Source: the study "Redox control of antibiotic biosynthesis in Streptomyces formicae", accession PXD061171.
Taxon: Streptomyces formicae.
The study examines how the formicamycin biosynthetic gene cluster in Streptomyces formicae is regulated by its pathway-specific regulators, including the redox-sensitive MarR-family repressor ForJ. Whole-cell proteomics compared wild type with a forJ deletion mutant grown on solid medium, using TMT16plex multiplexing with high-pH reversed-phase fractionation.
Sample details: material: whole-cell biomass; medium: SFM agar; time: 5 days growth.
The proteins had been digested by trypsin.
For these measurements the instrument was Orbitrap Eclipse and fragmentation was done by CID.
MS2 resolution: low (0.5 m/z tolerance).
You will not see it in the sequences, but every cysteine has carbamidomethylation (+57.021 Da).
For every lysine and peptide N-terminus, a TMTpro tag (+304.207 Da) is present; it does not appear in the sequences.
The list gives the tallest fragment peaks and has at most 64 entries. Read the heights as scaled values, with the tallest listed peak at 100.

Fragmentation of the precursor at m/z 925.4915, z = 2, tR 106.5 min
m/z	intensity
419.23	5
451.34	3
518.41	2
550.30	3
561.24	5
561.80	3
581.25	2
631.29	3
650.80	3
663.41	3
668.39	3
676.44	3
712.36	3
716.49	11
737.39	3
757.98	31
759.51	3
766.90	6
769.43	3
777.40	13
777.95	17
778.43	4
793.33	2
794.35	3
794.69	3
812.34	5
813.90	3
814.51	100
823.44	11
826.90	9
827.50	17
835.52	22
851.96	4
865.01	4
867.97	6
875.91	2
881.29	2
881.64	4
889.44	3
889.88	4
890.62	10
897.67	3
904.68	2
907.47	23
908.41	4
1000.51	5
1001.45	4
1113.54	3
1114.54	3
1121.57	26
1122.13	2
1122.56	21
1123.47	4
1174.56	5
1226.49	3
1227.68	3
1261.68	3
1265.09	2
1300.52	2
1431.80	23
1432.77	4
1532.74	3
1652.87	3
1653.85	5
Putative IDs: {"NVLQDNWSGITLW": "probable, 90%"}
Chemical formula: C79[13C]7H129N19[15N]2O24
Monoisotopic mass: 1848.9695 Da
Backbone bonds with an ion: 5 of 12
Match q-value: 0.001
From protein: Lipoprotein (KY5_0159c, A0A291Q0Z9)
Protein positions: 349-361
Protein's organism: Streptomyces formicae
Precursor neutral mass: 1848.968 Da
Labelled peaks: b2 at 518.41, y6 at 676.44, b4 at 759.51, b7 at 1174.56, b8 at 1261.68, b10 or y12 at 1431.80, b11 at 1532.74